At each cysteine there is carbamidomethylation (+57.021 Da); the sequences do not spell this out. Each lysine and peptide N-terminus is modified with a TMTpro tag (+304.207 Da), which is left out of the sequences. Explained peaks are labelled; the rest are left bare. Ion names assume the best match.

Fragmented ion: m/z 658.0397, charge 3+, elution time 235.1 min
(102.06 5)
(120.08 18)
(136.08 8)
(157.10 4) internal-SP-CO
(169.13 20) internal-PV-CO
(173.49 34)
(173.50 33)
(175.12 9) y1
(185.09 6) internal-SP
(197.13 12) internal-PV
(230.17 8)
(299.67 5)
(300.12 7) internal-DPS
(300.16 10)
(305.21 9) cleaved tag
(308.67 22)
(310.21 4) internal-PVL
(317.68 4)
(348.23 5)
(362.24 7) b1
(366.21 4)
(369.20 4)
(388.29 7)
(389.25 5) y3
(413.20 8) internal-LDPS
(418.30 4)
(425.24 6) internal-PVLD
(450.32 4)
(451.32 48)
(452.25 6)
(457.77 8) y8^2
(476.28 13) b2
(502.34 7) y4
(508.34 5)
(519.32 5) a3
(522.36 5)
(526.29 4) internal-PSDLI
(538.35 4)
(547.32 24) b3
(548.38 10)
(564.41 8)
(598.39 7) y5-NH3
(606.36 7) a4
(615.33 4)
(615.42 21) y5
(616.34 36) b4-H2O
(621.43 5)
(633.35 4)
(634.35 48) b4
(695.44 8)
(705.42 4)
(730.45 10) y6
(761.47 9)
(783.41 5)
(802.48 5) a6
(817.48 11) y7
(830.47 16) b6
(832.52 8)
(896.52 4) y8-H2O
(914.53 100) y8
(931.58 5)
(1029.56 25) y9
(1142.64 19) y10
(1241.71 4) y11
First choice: GNASPVLDPSDLILTR (confident)
PTMs: only the fixed ones | Elemental formula: C80[13C]7H147N21[15N]2O28 | Calculated monoisotopic mass: 1971.0961 Da | Intensity explained: 60% | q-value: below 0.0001 | Protein: GPN-loop GTPase 1 (Gpn1, Q8VCE2) | Species: Mus musculus | Neutral mass: 1971.097 Da | Residues whose order the peaks leave open: L14-T15

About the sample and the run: Sample from Mus musculus. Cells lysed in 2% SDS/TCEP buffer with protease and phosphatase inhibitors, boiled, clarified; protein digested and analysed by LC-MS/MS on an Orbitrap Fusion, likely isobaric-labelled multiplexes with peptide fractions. Proteins were subjected to digestion with trypsin. These are HCD spectra acquired on Orbitrap Fusion.